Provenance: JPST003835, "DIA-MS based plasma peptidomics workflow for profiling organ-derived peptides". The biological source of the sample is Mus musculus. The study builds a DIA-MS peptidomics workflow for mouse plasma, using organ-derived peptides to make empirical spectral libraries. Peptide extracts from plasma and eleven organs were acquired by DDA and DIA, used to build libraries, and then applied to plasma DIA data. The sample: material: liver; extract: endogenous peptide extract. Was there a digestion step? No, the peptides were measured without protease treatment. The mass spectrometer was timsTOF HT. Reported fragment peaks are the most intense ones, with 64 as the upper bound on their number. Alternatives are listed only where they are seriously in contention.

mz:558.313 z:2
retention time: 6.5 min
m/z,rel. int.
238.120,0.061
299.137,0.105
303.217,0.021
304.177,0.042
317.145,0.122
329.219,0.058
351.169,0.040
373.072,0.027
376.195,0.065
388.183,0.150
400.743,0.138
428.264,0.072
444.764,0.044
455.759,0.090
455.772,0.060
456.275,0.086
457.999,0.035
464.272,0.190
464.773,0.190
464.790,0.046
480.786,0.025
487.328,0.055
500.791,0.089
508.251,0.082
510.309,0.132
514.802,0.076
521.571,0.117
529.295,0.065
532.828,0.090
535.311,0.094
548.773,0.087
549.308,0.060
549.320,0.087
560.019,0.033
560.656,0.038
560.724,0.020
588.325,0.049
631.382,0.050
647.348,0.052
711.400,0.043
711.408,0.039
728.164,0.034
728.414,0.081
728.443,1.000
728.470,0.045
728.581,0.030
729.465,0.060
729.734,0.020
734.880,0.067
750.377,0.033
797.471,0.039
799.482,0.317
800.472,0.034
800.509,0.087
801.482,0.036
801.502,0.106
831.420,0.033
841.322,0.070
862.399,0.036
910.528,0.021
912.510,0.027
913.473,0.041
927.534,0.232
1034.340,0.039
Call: STQAPSLQKR
P(correct): 99%
Runners-up: none found
Chemical formula: C46H82N16O16; Explained intensity: 48%; Bonds covered: 6 of 9; Organism: Mus musculus; Measured neutral mass: 1114.611 Da
Interpreted peaks:
* 303.217 = y2
* 631.382 = y5
* 728.443 = y6
* 799.482 = y7
* 927.534 = y8
* 464.272 = y8++
* 514.802 = y9++
* 317.145 = b3
* 388.183 = b4
* 711.408 = y6-NH3
* 910.528 = y8-NH3
* 455.759 = y8-NH3++
* 299.137 = b3-H2O
* 549.308 = precursor-H2O++
* 464.773 = y8++ M+1